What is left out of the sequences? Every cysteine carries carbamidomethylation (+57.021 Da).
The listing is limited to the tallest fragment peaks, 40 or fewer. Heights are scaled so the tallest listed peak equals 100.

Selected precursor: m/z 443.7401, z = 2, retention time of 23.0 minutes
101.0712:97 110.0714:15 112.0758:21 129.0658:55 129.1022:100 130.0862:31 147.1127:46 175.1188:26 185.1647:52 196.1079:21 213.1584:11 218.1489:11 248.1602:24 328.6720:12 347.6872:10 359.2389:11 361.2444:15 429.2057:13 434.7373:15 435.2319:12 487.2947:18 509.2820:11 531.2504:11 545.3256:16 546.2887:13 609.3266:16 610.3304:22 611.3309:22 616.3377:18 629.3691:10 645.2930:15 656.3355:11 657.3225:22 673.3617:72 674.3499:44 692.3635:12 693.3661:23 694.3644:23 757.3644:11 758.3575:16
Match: [+27.9949]-GKGEQIAR
Confidence: more likely than not, 75%
Could also be: GK[+27.9949]GEQIAR (less likely, 15%); another sequence or form (less likely, 10%)
Same sequence; the site is what is uncertain.
From protein: Ras-related protein Rab-10 (Rab10, P61027)
Fragment assignments (top candidate):
101.0712  Q immonium
175.1188  y1
196.1079  b2-H2O
328.6720  y6-NH3^2
359.2389  y3
434.7373  precursor-H2O^2
435.2319  precursor-NH3^2
487.2947  y4
616.3377  y5
656.3355  y6-NH3
673.3617  y6

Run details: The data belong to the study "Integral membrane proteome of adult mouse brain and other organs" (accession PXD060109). The origin of the sample is Mus musculus. The sample: genotype: wild type; material: lung; extract: integral membrane fraction (carbonate-extracted); time: adult. Protease for the digest: trypsin.